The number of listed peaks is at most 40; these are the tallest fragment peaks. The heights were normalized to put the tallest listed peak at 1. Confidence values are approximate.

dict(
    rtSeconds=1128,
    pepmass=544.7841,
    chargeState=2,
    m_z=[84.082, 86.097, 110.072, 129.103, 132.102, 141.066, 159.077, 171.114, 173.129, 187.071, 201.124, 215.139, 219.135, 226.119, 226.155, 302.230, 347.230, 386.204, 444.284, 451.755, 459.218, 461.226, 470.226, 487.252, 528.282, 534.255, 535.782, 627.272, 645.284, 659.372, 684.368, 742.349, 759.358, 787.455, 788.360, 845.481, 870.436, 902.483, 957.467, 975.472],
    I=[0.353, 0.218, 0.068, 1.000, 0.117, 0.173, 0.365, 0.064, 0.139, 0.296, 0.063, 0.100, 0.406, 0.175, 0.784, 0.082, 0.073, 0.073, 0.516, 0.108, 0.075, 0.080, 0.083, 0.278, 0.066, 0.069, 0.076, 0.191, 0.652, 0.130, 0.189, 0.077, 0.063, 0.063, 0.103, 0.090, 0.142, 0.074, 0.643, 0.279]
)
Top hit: GEDKSQPKSI, high
Mass error: +2.5 ppm
Share of listed intensity explained: 66%
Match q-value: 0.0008
Organism: Homo sapiens
Residues the ladder does not order: G1-E2, S5-Q6
Annotation: 84.082 -> imm. K-NH3 | 86.097 -> imm. L/I | 132.102 -> y1 | 159.077 -> a2 | 187.071 -> b2 | 201.124 -> y2-H2O | 219.135 -> y2 | 226.119 -> int QP | 226.155 -> int PK | 347.230 -> y3 | 444.284 -> y4 | 451.755 -> y8^2+ | 459.218 -> int DKSQ | 470.226 -> b9-H2O^2+ | 535.782 -> prec-H2O^2+ | 627.272 -> b6-H2O | 645.284 -> b6 | 659.372 -> y6 | 742.349 -> b7 | 787.455 -> y7 | 870.436 -> b8 | 902.483 -> y8 | 957.467 -> b9

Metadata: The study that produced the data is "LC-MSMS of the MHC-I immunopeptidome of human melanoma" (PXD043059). Sample from Homo sapiens. The experiment did not involve protease digestion of the sample. Analysis was carried out on orbitrap.